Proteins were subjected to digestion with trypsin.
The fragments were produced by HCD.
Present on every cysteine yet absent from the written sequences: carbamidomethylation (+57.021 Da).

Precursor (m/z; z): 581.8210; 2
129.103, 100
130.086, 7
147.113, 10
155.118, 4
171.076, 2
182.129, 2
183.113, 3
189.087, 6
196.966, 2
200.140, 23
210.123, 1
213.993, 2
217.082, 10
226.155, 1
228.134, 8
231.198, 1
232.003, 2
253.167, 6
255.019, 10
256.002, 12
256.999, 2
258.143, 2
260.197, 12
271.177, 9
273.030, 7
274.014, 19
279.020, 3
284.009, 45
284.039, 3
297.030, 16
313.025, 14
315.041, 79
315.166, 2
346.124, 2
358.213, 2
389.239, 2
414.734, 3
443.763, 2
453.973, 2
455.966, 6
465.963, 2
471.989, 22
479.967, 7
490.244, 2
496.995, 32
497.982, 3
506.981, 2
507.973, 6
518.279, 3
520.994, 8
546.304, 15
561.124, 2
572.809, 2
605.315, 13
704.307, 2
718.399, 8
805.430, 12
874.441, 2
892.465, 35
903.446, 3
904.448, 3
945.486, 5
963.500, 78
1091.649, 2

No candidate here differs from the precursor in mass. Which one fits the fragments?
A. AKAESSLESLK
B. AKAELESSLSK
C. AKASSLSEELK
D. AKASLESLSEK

C, that is, AKASSLSEELK.

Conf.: 0.99
Ion assignments: y(1)-H2O at 129.10 | y(1)-NH3 at 130.09 | y(1) at 147.11 | b(2)-H2O at 182.13 | b(2)-NH3 at 183.11 | b(2) at 200.14 | b(3)-H2O at 253.17 | y(2) at 260.20 | b(3) at 271.18 | int SEE at 346.12 | b(4) at 358.21 | y(3) at 389.24 | y(4) at 518.28 | y(10)²⁺ at 546.30 | p-H2O²⁺ at 572.81 | y(5) at 605.32 | y(6) at 718.40 | y(7) at 805.43 | y(8) at 892.47 | b(9) at 903.45 | b(9) 13C at 904.45 | y(9)-H2O at 945.49 | y(9) at 963.50